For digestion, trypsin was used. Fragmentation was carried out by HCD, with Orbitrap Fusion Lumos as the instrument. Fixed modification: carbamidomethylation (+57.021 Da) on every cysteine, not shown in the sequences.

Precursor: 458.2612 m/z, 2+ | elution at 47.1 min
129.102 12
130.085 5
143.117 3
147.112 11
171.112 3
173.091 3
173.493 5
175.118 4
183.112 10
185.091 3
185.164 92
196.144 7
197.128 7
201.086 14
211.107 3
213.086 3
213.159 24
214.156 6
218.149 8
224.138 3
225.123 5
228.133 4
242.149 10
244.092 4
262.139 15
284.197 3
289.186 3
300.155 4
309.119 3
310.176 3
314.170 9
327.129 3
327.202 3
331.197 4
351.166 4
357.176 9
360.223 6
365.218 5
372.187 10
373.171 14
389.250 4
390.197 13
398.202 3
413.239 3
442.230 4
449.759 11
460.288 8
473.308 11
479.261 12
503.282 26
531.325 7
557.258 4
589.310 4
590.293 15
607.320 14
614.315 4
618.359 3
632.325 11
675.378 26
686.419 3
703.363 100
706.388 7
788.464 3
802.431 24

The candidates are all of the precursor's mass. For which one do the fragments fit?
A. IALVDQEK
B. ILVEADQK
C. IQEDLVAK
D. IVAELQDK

The answer is D, IVAELQDK. Matched fragment ions of the b and y series: 2 for A, 3 for B, 4 for C and 10 for D.

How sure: 0.99
Fragment assignments:
- 703.363: y6
- 185.164: a2
- 503.282: y4
- 213.159: b2
- 802.431: y7
- 262.139: y2
- 201.086: AE internal
- 373.171: y3-NH3
- 390.197: y3
- 129.102: y1-H2O
- 147.112: y1
- 632.325: y5
- 372.187: y3-H2O
- 242.149: LQ internal
- 314.170: AEL internal
- 357.176: LQD internal
- 214.156: LQ-CO internal
- 130.085: y1-NH3
- 244.092: QD internal
- 442.230: AELQ internal
- 300.155: VAE internal
- 614.315: y5-H2O
- 171.112: VA internal
- 173.091: AE-CO internal
- 143.117: VA-CO internal
- 284.197: b3
- 413.239: b4